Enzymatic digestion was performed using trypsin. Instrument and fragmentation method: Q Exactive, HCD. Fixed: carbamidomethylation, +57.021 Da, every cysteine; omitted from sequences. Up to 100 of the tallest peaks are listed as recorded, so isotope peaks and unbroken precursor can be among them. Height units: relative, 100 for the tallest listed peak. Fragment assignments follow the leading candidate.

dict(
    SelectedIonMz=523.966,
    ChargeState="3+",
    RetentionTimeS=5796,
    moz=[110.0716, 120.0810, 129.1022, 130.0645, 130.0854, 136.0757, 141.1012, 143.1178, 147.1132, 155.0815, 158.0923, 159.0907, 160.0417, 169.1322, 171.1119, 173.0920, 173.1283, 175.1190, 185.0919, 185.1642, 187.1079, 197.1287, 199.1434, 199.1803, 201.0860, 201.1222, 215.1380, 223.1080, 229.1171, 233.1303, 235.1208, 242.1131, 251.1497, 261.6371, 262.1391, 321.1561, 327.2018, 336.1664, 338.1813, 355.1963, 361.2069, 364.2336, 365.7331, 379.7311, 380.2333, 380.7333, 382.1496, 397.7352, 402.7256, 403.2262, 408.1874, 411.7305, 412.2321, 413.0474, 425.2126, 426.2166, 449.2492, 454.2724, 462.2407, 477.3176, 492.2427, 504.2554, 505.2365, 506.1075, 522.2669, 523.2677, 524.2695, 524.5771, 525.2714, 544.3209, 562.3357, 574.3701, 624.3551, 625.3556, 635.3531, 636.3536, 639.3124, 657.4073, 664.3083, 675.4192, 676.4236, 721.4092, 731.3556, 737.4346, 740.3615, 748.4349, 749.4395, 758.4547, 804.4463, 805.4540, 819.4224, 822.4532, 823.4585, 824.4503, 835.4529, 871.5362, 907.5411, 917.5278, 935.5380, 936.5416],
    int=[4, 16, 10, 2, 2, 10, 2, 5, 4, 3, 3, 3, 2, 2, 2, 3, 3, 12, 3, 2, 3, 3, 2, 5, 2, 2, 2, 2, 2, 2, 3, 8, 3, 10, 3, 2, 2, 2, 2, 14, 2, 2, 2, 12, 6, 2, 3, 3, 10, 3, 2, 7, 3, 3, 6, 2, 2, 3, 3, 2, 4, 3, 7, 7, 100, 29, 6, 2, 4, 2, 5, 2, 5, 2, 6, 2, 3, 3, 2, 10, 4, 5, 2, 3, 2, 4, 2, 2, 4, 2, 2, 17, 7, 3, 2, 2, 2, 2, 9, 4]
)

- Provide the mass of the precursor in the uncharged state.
  1568.876 Da [(m/z − 1.00728) × 3].

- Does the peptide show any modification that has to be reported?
  Yes, it has oxidation on M7.

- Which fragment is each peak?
  Imm-H at 110.07; Imm-Y at 136.08; y1-NH3 at 158.09; a2 at 171.11; y1 at 175.12; internal PS at 185.09; internal PH at 235.12; internal HL at 251.15; y4(2+) at 261.64; y4(2+) iso1 at 262.14; y2-NH3 at 321.16; b3 at 336.17; y2 at 338.18; internal HLL at 364.23; b7-H2O(2+) at 402.73; b7-H2O(2+) iso1 at 403.23; y3-NH3 at 408.19; b7(2+) at 411.73; b7(2+) iso1 at 412.23; y3 at 425.21; y3 iso1 at 426.22; b4 at 449.25; internal HLLL at 477.32; y4-H2O at 504.26; y4-NH3 at 505.24; y4 at 522.27; y4 iso1 at 523.27; y4 iso2 at 524.27; y4 iso3 at 525.27; b5-H2O at 544.32; b5 at 562.34; internal PHLLL at 574.37; y5 at 635.35; y5 iso1 at 636.35; b6-H2O at 657.41; b6 at 675.42; b6 iso1 at 676.42; internal PHLLLM[Oxidation] at 721.41; y6 at 748.43; y6 iso1 at 749.44; b7-CH4SO at 758.45; b7-H2O at 804.45; b7-H2O iso1 at 805.45; b7 at 822.45; b7 iso1 at 823.46; b8-CH4SO at 871.54; a8 at 907.54; b8-H2O at 917.53; b8 at 935.54; b8 iso1 at 936.54

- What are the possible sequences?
  TPHLLLM[Oxidation]LLPSYR
Assignment confidence: firm, 99%
Also possible: none

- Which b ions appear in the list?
  b3, b4, b5, b6, b7 and b8.

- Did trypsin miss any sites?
  No missed cleavages.